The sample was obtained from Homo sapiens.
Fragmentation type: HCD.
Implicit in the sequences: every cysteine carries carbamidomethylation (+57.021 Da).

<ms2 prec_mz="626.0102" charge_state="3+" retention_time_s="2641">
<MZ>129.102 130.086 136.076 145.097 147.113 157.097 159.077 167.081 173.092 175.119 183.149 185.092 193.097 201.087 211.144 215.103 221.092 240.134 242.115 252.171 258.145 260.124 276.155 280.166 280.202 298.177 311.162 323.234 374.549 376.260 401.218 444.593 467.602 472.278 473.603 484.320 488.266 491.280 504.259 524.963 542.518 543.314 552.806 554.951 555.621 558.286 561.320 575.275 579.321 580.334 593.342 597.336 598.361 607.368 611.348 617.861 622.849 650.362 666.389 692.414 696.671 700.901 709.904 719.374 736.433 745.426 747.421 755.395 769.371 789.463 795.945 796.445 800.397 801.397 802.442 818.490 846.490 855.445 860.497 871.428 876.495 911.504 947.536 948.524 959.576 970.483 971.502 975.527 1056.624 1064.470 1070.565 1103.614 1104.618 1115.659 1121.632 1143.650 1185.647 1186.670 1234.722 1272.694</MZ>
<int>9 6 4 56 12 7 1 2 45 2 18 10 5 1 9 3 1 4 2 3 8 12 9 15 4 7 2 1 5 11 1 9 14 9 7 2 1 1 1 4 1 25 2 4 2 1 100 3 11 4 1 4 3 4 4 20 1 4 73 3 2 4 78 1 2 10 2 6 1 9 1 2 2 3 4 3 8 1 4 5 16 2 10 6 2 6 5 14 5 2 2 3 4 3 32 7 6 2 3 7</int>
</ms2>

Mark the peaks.
b10²⁺ 561.32; y13²⁺ 709.90; y12²⁺ 666.39; TA-CO internal 145.10; TA internal 173.09; b10 1121.63; y5 543.31; y11²⁺ 617.86; PL-CO internal 183.15; SPL-H2O internal 280.17; y1 147.11; TAS internal 260.12; PLRPD internal 579.32; b9-H2O 947.54; SP internal 185.09; y14²⁺ 745.43; y4 472.28; PL internal 211.14; y2 276.16; y1-H2O 129.10; y2-H2O 258.15; SP-CO internal 157.10; SPL internal 298.18; b7 755.40; b9-NH3 948.52; y1-NH3 130.09; y13-H2O²⁺ 700.90; b10-NH3 1104.62; PLRPDA internal 650.36; y11 1234.72; y8 911.50; SP-H2O internal 167.08; y15²⁺ iso1 796.45; b10-NH3²⁺ 552.81; TAS-H2O internal 242.12; y15²⁺ 795.95; AS internal 159.08

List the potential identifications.
  [+42.0106]-SRTASPLPLRPDAPVEK - 0.90